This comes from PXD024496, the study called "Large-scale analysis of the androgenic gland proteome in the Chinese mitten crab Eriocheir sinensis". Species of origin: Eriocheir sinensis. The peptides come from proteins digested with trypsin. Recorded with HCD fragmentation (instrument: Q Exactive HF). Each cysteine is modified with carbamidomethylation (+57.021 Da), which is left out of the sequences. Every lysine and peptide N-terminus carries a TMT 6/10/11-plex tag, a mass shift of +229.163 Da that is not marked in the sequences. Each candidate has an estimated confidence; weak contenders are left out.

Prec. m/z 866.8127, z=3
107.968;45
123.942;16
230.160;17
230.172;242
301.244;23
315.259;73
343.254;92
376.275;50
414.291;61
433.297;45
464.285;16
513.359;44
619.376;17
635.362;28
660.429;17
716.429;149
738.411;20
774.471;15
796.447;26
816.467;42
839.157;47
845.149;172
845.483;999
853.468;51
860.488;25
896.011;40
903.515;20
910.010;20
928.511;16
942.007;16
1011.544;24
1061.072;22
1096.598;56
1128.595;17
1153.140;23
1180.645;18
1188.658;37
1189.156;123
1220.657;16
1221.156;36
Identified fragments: 376.28 y1 +K, 433.30 y2 +G, 619.38 y3 +W, 716.43 y4 +P, 1128.60 y15^2, 343.25 b1 +I, 414.29 b2 +A, 513.36 b3 +V, 660.43 b4 +F, 774.47 b5 +N, 903.52 b6 +E, 942.01 b12^2, 1096.60 y15-64^2, 315.26 a1, 845.48 precursor-64^3, 230.17 cleaved tag
Ranked matches:
* IAVFNEM[Oxidation]KPENIPWGK, carrying a sodium ion in place of a proton (+21.982 Da) at an undetermined site (0.90)
Source protein: Glyceraldehyde-3-phosphate dehydrogenase (D7RF64)
Position in protein: 71-86